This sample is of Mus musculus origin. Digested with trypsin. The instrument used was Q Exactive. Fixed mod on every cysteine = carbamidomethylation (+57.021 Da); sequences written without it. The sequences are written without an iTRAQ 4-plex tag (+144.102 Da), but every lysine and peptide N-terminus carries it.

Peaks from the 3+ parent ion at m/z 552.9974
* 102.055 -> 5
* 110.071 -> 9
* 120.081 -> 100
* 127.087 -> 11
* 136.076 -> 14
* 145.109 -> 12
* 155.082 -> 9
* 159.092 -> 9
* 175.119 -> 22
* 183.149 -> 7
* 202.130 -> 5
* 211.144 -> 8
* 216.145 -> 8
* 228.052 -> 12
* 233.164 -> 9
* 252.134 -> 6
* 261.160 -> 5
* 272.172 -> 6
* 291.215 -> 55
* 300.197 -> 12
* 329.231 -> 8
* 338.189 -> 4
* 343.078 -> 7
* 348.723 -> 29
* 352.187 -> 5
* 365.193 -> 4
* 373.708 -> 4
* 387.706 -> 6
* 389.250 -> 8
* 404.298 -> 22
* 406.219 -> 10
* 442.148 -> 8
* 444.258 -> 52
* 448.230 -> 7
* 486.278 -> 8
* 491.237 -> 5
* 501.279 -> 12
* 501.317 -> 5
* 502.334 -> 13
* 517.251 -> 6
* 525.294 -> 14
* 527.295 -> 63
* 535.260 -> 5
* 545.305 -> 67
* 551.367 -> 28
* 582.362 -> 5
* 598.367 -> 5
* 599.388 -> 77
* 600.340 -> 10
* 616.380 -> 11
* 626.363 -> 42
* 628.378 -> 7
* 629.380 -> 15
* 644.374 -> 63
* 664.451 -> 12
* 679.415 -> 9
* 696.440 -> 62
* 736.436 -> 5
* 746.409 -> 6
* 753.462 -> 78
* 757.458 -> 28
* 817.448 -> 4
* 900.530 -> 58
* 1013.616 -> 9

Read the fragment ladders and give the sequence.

A precursor at m/z 552.9974 with charge 3+ means a neutral mass of 1655.970 Da.

The y ladder begins at 19.018 (water plus a proton) and is read from the C-terminus:
y1 175.119: +156.101 = R
y3 389.250: +214.131 = tentatively L/I + T, order unknown
y4 502.334: +113.084 = L/I
y5 599.388: +97.054 = P
y6 696.440: +97.052 = P
y7 753.462: +57.022 = G
y8 900.530: +147.068 = F
y9 1013.616: +113.086 = L/I
How far from the last y ion to MH+? 643.36 = an unread stretch

b ions: N-terminus first, starting mass one proton (1.007):
b1 216.145: +215.138 = A with the terminal +144.10
b2 329.231: +113.086 = L/I
b3 444.258: +115.027 = D
b4 545.305: +101.047 = T
b5 644.374: +99.069 = V
b6 757.458: +113.084 = L/I

What the steps support is ALDTVLFGPPL{214.131}R; they leave the rest open. Leu and Ile weigh the same, so both are written L.

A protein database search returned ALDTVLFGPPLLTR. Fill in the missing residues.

Gap 214.131 -> LT (214.132)
The whole peptide comes to 1655.973 Da, against 1655.970 measured.

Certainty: 99%
Annotation: Imm-F 120.08; int(GP-CO) 127.09; whole tag 145.11; int(GP) 155.08; y1 175.12; int(PL-CO) 183.15; int(PL) 211.14; b1 216.15; int(LF-CO) 233.16; int(GPP) 252.13; int(LF) 261.16; y5²⁺ 300.20; b2 329.23; y6²⁺ 348.72; y3 389.25; b3 444.26; y4 502.33; b4-H2O 527.30; b4 545.31; y5-NH3 582.36; y11-H2O²⁺ 598.37; y5 599.39; a5 616.38; b5-H2O 626.36; b5 644.37; y6-NH3 679.42; y6 696.44; y7-NH3 736.44; y7 753.46; b6 757.46; y8 900.53; y9 1013.62